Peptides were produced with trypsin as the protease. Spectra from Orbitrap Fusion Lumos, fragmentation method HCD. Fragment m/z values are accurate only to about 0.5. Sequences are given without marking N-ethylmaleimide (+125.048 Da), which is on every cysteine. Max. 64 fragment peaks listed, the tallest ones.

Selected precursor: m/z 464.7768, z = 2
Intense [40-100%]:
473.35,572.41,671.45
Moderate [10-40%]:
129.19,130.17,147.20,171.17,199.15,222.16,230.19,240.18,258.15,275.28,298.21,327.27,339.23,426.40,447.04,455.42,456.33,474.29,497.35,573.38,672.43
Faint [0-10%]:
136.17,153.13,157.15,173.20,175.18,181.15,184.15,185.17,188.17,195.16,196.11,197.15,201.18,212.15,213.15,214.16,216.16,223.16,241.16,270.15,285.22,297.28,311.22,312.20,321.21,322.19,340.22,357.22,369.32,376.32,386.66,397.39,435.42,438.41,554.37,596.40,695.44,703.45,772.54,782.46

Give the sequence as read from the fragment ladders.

Converting the precursor at m/z 464.7768 (2+) to neutral mass gives 927.539 Da.

y series, C-terminal end first, starting from the mass of water plus a proton (19.018):
y1 147.20: +128.18 = K/Q
y2 275.28: +128.08 = K/Q
y3 376.32: +101.04 = T
y4 473.35: +97.03 = P
y5 572.41: +99.06 = V
y6 671.45: +99.04 = V
y7 772.54: +101.09 = T
Final y -> MH+: 156.01 = a gap, perhaps R, or G + V

Reading the b ions from the N-terminus, with a proton (1.007) as the start:
b ion 157.15: +156.14 = a gap, perhaps R, or G + V
b ion 258.15: +101.00 = T
b ion 357.22: +99.07 = V
b ion 782.46: +425.24 = an unassigned stretch
Last b ion to whole peptide (MH+, less water): 128.08 = K/Q

Reading, N- to C-terminus: (156.14 Da)TVVPT(K/Q)(K/Q) (unresolved stretches are given as masses).

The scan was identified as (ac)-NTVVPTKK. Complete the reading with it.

156.14: (ac)-N, 156.053 by calculation
Whole peptide: calculated 927.539 Da, measured 927.539.

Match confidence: good, 85%
Fragment annotation:
a(1) or y(1)-H2O 129.19
y(1) 147.20
b(1) 157.15
a(2) 230.19
b(2)-H2O 240.18
b(2) 258.15
y(2) 275.28
b(3)-H2O 339.23
b(3) 357.22
y(3) 376.32
b(4)-H2O 438.41
y(4) 473.35
y(4)+i 474.29
y(5)-H2O 554.37
y(5) 572.41
y(5)+i 573.38
y(6) 671.45
y(6)+i 672.43
y(7) 772.54
b(7) 782.46